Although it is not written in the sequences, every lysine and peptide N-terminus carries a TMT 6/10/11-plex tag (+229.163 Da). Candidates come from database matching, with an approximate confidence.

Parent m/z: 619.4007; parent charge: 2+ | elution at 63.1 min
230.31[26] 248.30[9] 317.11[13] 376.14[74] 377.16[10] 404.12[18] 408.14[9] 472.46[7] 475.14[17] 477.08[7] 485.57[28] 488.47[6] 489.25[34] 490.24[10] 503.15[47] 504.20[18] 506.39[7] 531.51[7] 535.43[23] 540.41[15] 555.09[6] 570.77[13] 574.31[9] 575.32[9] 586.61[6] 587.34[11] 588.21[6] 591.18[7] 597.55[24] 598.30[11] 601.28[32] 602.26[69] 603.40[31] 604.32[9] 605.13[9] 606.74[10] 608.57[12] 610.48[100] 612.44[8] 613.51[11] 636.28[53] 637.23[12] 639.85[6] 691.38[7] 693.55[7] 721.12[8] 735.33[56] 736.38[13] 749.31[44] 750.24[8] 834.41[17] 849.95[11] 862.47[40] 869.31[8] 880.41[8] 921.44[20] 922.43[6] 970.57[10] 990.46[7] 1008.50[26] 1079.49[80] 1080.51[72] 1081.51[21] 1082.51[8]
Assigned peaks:
489.25: y2 +IK
636.28: y3 +F
735.33: y4 +V
834.41: y5 +V
921.44: y6 +S
317.11: b1 +S
404.12: b2 +S
503.15: b3 +V
602.26: b4 +V
749.31: b5 +F
862.47: b6 +I
475.14: a3
376.14: y1 or a2
610.48: precursor-18^2+
490.24: y2 isotope
504.20: b3 isotope
603.40: b4 isotope
637.23: y3 isotope
736.38: y4 isotope
750.24: b5 isotope
922.43: y6 isotope
Candidate: SSVVFIK [99%]
Modified residues: only the fixed ones
Elemental formula: C53[13C]8H102N10[15N]2O14
Matched intensity: 53%
Cleavages seen: 6 of 6
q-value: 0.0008
Source protein: Eukaryotic translation elongation factor 1 epsilon-1 (EEF1E1, O43324)
Location: 160-166
Cleavage: one end was not made by the enzyme

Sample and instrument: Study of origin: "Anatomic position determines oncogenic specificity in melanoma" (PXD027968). Species sampled: Homo sapiens. Sample details: strain: WM3918; material: melanoma cells; genotype: CRKL overexpression; extract: anti-V5 immunoprecipitation; multiplexed groups: V5-tagged CRKL bait (6 replicates) and untagged CRKL control (5 replicates). Digestion enzyme: trypsin. The instrument in this experiment was Orbitrap Fusion Lumos; ions were fragmented by CID. MS2 resolution: low (0.5 m/z tolerance).